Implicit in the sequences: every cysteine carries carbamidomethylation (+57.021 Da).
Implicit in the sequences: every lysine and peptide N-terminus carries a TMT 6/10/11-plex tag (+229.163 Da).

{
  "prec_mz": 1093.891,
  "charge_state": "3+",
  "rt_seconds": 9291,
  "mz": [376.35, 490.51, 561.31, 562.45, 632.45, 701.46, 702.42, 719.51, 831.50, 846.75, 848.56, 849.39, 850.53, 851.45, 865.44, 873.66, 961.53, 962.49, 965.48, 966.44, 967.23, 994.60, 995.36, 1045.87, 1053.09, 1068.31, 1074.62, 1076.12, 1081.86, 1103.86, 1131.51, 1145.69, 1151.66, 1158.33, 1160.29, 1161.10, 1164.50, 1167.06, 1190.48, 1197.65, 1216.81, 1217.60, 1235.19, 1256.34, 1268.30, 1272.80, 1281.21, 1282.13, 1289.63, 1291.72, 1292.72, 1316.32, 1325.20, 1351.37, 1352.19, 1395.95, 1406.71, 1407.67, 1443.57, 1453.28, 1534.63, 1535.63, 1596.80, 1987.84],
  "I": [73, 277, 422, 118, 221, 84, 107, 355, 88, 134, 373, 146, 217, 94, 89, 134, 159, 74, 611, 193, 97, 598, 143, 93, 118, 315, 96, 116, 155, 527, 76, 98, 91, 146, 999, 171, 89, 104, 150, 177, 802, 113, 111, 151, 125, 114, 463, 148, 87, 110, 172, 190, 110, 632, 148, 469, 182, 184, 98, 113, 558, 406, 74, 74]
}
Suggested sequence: NLMDFDPQTDQPDQLFALLESAANK (confidence 99%)
Mods: only the fixed ones | Molecular formula: C139[13C]8H229N33[15N]2O47S | Intensity explained: 78% | Bonds covered: 17 of 24 | Stretches of unproven order: N1-D4, P7-Q8, P12-L15
Peak identities:
b18^2+: 1160.29
b19^2+: 1216.81
b22-18^2+: 1351.37
b6: 965.48
b15^2+: 994.60
b11: 1534.63
b17^2+: 1103.86
b23^2+: 1395.95
b20^2+: 1281.21
y3: 561.31
b11 iso1: 1535.63
y6: 848.56
y5: 719.51
b16^2+: 1068.31
y2: 490.51
y4: 632.45
b5: 850.53
b6 iso1: 966.44
b10 iso1: 1407.67
b10: 1406.71
y10: 1292.72
y7: 961.53
b8: 1190.48
y6 iso1: 849.39
y19^2+: 1158.33
y14^2+: 873.66
y3 iso1: 562.45
b9: 1291.72
y5-17: 702.42
y9: 1145.69
y8: 1074.62
b5 iso1: 851.45
y17^2+: 1045.87
y6-17: 831.50
y21^2+: 1289.63
y5-18: 701.46
y7 iso1: 962.49
b15: 1987.84
y1: 376.35

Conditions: Source species: Homo sapiens. The sample was digested using trypsin. Instrument: Orbitrap Fusion Lumos (fragmentation by CID). MS2 resolution: low (0.5 m/z tolerance).